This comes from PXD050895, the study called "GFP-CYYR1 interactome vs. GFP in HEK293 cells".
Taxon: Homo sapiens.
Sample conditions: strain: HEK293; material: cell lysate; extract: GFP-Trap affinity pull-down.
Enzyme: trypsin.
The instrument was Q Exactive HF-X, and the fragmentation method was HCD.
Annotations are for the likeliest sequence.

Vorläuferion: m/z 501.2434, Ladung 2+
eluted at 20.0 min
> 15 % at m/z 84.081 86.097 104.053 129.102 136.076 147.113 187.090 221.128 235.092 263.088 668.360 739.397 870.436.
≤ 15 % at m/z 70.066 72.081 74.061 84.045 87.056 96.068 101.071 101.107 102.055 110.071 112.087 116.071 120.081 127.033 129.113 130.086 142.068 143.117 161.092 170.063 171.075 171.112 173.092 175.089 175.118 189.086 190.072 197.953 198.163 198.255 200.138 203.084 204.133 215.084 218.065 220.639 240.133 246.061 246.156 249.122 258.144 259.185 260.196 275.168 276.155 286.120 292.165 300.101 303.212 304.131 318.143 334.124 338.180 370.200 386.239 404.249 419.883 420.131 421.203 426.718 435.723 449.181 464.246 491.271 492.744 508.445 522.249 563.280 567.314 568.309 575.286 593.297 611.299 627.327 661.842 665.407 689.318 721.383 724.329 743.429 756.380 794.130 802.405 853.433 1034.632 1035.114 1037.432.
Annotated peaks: 147.113 (y1), 276.155 (y2), 404.249 (y3), 567.314 (y4), 668.360 (y5), 739.397 (y6), 370.200 (y6^2), 870.436 (y7), 435.723 (y7^2), 263.088 (b2), 334.124 (b3), 129.102 (y1-H2O), 130.086 (y1-NH3), 258.144 (y2-H2O), 386.239 (y3-H2O), 721.383 (y6-H2O), 426.718 (y7-H2O^2), 235.092 (a2), 173.092 (internal-AT), 175.089 (internal-MA-CO), 203.084 (internal-MA), 286.120 (internal-MAT-H2O), 292.165 (internal-YK), 304.131 (internal-MAT), 464.246 (internal-ATYK), 74.061 (imm T), 84.045 (imm E-H2O), 84.081 (imm K-NH3), 101.107 (imm K), 102.055 (imm E), 104.053 (imm M), 136.076 (imm Y)
Match: MMATYKEK
Posterior probability: 99%
PTMs: none; Chemical formula: C43H72N10O13S2; Calculated mass: 1000.4722 Da; Error: +0.1 ppm; Share of listed intensity explained: 61%; Bonds covered: 7 of 7; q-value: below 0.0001; Protein match: Succinate dehydrogenase [ubiquinone] iron-sulfur subunit, mitochondrial (SDHB, P21912); Protein positions: 269-276; Order not shown by the fragments: none